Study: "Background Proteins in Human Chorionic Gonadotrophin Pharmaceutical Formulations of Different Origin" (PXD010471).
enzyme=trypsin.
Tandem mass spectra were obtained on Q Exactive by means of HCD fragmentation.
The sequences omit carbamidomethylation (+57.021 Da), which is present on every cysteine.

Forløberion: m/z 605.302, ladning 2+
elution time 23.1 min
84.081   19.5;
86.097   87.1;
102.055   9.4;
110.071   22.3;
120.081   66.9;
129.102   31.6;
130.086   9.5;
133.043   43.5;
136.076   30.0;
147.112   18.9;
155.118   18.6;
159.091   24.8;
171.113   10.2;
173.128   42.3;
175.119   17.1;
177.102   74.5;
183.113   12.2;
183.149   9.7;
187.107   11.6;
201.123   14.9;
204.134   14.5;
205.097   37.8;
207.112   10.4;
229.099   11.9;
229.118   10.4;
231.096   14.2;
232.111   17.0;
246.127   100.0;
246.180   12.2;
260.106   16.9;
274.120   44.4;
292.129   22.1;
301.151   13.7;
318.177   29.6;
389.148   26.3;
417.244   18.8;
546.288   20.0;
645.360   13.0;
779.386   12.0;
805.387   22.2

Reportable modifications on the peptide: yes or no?
Modifications to report: none.

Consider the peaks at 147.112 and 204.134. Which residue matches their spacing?
Measured gap 57.022 versus residue mass 57.021: a match to glycine (G).

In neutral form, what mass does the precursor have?
The calculation (m/z − 1.00728) × 2 returns 1208.589 Da.

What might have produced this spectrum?
1. GFSICVEVNGK [0.99]

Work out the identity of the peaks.
84.081 (immonium K-NH3), 86.097 (immonium L/I), 102.055 (immonium E), 120.081 (immonium F), 129.102 (y1-H2O), 130.086 (y1-NH3), 133.043 (immonium C(cam)), 147.112 (y1), 173.128 (int(SI-CO)), 177.102 (a2), 183.113 (int(SI-H2O)), 187.107 (y2-NH3), 201.123 (int(SI)), 204.134 (y2), 205.097 (b2), 229.118 (int(VE)), 232.111 (int(CV-CO)), 260.106 (int(CV)), 274.120 (b3-H2O), 292.129 (b3), 301.151 (y3-NH3), 318.177 (y3), 389.148 (int(CVE)), 417.244 (y4), 546.288 (y5), 645.360 (y6), 805.387 (y7)

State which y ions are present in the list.
y1, y2, y3, y4, y5, y6 and y7.

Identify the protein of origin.
Complement component C7 (C7, P10643), residues 801 to 811.

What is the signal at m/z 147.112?
m/z 147.112: y1, the last residue (K), charge 1+.